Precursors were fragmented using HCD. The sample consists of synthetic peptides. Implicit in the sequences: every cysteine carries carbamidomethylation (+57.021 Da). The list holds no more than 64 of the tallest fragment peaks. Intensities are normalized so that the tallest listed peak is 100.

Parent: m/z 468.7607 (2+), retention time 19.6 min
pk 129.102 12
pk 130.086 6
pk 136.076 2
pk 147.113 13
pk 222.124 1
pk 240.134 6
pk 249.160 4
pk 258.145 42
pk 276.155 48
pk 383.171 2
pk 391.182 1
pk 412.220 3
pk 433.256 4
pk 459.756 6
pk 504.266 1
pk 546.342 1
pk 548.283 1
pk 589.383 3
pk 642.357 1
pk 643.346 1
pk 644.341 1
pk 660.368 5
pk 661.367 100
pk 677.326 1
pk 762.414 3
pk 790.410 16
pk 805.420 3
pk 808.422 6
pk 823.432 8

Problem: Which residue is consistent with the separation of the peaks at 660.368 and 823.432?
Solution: The gap is 163.064, which matches tyrosine (Y), residue mass 163.063.

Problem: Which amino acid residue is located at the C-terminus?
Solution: K, that is, lysine.

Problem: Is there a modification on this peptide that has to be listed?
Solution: No, nothing to report.

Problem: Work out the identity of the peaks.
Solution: 147.113 is y1; 276.155 is y2; 391.182 is y3; 504.266 is y4; 660.368 is y5; 823.432 is y6; 412.220 is y6^2; 433.256 is b3; 546.342 is b4; 661.367 is b5; 790.410 is b6; 129.102 is y1-H2O; 130.086 is y1-NH3; 258.145 is y2-H2O; 642.357 is y5-H2O; 805.420 is y6-H2O; 644.341 is b5-NH3; 249.160 is a2; 762.414 is a6; 459.756 is p-H2O^2; 548.283 is internal YRID; 136.076 is imm Y

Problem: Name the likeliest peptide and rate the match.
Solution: IYRIDEK
Probability correct: 0.99
Close rivals: nothing close